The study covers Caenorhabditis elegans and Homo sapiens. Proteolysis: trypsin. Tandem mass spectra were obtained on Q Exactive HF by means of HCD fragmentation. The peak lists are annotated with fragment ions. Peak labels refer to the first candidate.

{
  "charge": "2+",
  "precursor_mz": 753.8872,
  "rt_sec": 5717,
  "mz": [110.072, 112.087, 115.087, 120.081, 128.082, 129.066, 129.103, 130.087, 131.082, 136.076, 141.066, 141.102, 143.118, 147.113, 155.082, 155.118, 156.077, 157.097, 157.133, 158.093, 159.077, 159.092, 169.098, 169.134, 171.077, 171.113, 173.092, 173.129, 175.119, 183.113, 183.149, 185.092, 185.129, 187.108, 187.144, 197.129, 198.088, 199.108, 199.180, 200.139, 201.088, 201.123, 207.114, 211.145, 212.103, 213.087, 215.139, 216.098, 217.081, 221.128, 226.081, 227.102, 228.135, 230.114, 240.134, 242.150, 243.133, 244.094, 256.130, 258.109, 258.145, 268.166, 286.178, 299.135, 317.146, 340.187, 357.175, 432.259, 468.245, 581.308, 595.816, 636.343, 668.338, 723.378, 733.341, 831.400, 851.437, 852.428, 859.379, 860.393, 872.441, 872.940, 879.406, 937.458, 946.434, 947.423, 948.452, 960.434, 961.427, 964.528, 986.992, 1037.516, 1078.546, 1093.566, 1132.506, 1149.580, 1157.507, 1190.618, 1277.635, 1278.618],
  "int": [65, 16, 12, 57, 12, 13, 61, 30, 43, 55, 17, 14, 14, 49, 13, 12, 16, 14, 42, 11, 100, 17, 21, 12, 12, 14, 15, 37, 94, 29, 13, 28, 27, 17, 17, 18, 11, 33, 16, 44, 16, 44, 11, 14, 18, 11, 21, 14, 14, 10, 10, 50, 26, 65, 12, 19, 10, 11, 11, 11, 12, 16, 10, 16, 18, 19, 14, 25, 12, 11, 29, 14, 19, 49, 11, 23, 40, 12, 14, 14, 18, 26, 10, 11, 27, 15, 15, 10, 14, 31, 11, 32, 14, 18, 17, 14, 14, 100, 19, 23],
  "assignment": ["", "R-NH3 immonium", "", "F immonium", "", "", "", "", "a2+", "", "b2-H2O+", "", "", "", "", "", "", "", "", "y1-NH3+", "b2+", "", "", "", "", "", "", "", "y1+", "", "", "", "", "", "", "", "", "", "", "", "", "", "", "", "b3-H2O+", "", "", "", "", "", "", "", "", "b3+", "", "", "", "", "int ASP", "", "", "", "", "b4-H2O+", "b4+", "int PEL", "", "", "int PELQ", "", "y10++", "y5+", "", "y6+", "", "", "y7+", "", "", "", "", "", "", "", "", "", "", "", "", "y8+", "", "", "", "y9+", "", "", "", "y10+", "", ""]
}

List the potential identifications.
SAASPELQSSFLNR
Estimated confidence: 90%

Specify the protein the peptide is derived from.
Multidrug resistance protein mrp-7 (mrp-7, Q9U2G5, Caenorhabditis elegans), residues 204 to 217.

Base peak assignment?
Assignment for m/z 159.077: b2+, i.e. the first 2 residues (SA), charge 1+.

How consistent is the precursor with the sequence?
Calculation gives m/z 753.8810, hence an error of +8.2 ppm.